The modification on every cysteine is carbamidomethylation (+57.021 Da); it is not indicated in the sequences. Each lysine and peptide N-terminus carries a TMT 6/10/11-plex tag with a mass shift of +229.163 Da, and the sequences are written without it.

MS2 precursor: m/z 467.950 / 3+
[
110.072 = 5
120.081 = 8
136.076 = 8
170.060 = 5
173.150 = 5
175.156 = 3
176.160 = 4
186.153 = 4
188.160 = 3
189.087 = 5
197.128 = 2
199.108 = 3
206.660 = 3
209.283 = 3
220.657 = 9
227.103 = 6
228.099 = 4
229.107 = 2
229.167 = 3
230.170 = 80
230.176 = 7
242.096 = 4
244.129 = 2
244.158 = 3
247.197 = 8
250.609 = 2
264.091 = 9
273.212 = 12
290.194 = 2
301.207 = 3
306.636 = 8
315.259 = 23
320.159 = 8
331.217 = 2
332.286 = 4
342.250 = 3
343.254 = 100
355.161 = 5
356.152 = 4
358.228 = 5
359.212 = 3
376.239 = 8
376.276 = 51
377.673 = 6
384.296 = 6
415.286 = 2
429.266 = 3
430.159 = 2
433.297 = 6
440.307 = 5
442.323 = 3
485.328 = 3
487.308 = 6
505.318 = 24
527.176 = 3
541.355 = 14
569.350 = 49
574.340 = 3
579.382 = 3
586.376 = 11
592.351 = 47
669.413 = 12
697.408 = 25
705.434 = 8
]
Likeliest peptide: LPEQLSEK
Chance of being right: 0.99
Alternatives: -
Cleavages seen: 7 of 7
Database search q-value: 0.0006
Taxon: Homo sapiens
Neutral mass: 1400.828 Da
Order taken from the database: none
Fragment matches: 199.108 is internal-PE-CO, 227.103 is internal-PE, 230.170 is whole tag, 244.158 is y2-H2O++, 315.259 is a1, 343.254 is b1, 355.161 is internal-PEQ, 376.276 is y1, 440.307 is b2, 487.308 is y2-H2O, 505.318 is y2, 541.355 is a3, 569.350 is b3, 574.340 is y3-H2O, 592.351 is y3, 669.413 is a4, 697.408 is b4, 705.434 is y4

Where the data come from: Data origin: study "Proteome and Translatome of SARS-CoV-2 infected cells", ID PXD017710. organism=Homo sapiens. Sample conditions: run type: fraction series; material: cells; fraction: 4. Proteins were proteolysed with trypsin. Mass spectrometer: Q Exactive HF. Fragmentation method: HCD.